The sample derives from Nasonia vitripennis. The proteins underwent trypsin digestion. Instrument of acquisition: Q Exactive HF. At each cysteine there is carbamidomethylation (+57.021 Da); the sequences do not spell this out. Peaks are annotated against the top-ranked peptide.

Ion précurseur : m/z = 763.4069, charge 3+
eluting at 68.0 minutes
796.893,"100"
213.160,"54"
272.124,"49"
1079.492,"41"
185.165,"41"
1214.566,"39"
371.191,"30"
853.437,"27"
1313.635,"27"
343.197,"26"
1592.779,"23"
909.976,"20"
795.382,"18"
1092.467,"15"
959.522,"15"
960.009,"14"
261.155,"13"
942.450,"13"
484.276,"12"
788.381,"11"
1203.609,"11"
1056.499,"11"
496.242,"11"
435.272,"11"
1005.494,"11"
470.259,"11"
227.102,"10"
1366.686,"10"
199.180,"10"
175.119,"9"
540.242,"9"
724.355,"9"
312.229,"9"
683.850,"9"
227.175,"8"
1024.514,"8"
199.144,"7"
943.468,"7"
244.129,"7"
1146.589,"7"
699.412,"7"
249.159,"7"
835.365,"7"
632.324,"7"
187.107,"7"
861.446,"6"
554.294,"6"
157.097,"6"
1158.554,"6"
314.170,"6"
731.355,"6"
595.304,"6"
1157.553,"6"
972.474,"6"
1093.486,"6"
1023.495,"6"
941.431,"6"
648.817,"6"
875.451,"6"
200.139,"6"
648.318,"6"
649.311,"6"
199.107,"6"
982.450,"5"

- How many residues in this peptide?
  Residue count: 21.

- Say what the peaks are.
  261.16	y2+
632.32	y5+
1146.59	y10+
1203.61	y11+
1366.69	y12+
683.85	y12++
1592.78	y14+
796.89	y14++
853.44	y15++
909.98	y16++
959.52	y17++
157.10	b2+
272.12	b3+
371.19	b4+
470.26	b5+
788.38	y14-NH3++
244.13	a3+
343.20	a4+
314.17	internal-DVV

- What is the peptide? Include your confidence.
  1. VGDVVLLPEYGGTKVELEENK (very strong)
Probable co-eluting peptide: VLVGTNFAEVAYDK (2+, m/z 763.40): b2+ 213.16, b3+ 312.23, y4+ 496.24, y5+ 595.30, y6+ 724.36, y7+ 795.38, y8+ 942.45, y9+ 1056.50, y10+ 1157.55, y11+ 1214.57, y12+ 1313.64